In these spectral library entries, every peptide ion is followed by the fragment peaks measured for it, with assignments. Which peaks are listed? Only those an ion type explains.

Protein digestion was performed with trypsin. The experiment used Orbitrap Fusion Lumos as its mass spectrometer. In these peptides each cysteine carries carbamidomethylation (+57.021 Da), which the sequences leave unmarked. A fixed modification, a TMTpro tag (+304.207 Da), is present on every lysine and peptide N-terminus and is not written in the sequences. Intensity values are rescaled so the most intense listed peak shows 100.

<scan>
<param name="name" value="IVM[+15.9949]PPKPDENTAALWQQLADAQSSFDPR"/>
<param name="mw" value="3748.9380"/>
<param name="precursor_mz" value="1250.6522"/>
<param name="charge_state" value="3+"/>
<Mz>175.118 272.171 305.214 390.303 418.299 489.375 517.367 600.403 621.296 645.909 664.404 751.944 907.426 959.538 995.059 995.552 1022.443 1051.594 1093.493 1206.577 1334.623 1462.701 1543.769 1544.279</Mz>
<h>4.3 100.0 4.0 5.8 13.8 5.0 10.8 7.1 2.5 5.7 11.1 3.3 6.4 5.1 4.6 7.6 2.9 4.3 2.9 3.4 4.3 2.9 2.8 8.0</h>
<ion>"y(1)" "y(2)" "intact tag" "a(1)" "b(1)" "a(2)" "b(2)" "b(3)-CH4SO" "y(5)" "b(6)++" "b(3)" "b(8)++" "y(8)" "b(12)++" "b(13)++" "b(13)++ iso1" "y(9)" "b(14)++" "y(10)" "y(11)" "y(12)" "y(13)" "y(25)++" "y(25)++ iso1"</ion>
</scan>
Assignment confidence: almost certain

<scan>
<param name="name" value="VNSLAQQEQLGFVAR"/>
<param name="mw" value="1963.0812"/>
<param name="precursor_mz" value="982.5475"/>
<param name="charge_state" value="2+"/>
<Mz>175.118 229.128 246.156 305.214 345.225 376.288 386.166 404.283 492.291 518.326 549.316 577.364 587.349 605.359 662.397 690.445 700.432 718.442 773.431 789.477 790.462 917.540 919.501 920.500 974.043 1045.597 1047.559 1048.560 1157.614 1158.612 1174.644 1175.620 1246.656 1302.698 1303.703 1359.738 1446.764 1543.783 1544.777 1560.818</Mz>
<h>29.7 6.0 12.3 32.5 8.8 57.0 10.6 100.0 9.1 44.3 29.0 12.9 6.4 42.4 14.6 18.3 5.4 46.7 8.4 50.9 45.1 35.4 12.5 13.7 36.1 13.4 19.1 24.4 7.6 7.7 12.8 41.1 37.5 10.5 14.3 11.8 15.7 8.3 11.8 29.0</h>
<ion>"y(1)" "y(2)-NH3" "y(2)" "intact tag" "y(3)" "a(1)" "int(QQE)" "b(1)" "y(4)" "b(2)" "y(5)" "a(3)" "b(3)-H2O" "b(3)" "y(6)" "a(4)" "b(4)-H2O" "b(4)" "y(7)-NH3" "b(5)" "y(7)" "b(6)" "y(8)" "y(8) iso1" "prec-NH3++" "b(7)" "y(9)" "y(9) iso1" "b(8)-NH3" "b(8)-NH3 iso1" "b(8)" "y(10)" "y(11)" "b(9)" "b(9) iso1" "y(12)" "y(13)" "y(14)-NH3" "y(14)-NH3 iso1" "y(14)"</ion>
</scan>
Assignment confidence: almost certain

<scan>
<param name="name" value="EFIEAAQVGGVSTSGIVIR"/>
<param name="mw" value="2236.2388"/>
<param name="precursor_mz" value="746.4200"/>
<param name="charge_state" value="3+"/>
<Mz>175.119 200.103 214.118 228.134 271.140 271.176 288.202 387.271 434.257 553.330 557.376 563.317 581.326 627.865 644.407 666.412 694.409 823.450 832.487 894.487 931.550 965.525 988.575 1027.587 1045.597 1093.579 1144.665 1192.644 1272.727</Mz>
<h>8.4 8.0 3.7 2.1 2.9 2.4 4.3 6.0 8.6 2.5 10.8 2.6 45.7 2.4 9.9 3.6 45.6 71.4 46.2 40.2 9.3 34.1 26.2 3.7 100.0 15.2 29.1 2.1 6.7</h>
<ion>"y(1)" "int(AQ)" "int(VGG)" "int(QV)" "int(AAQ)" "y(2)-NH3" "y(2)" "y(3)" "b(1)" "a(2)" "y(5)" "b(2)-H2O" "b(2)" "y(13)-H2O++" "y(6)" "a(3)" "b(3)" "b(4)" "y(8)" "b(5)" "y(9)" "b(6)" "y(10)" "y(11)-H2O" "y(11)" "b(7)" "y(12)" "b(8)" "y(13)"</ion>
</scan>
Assignment confidence: almost certain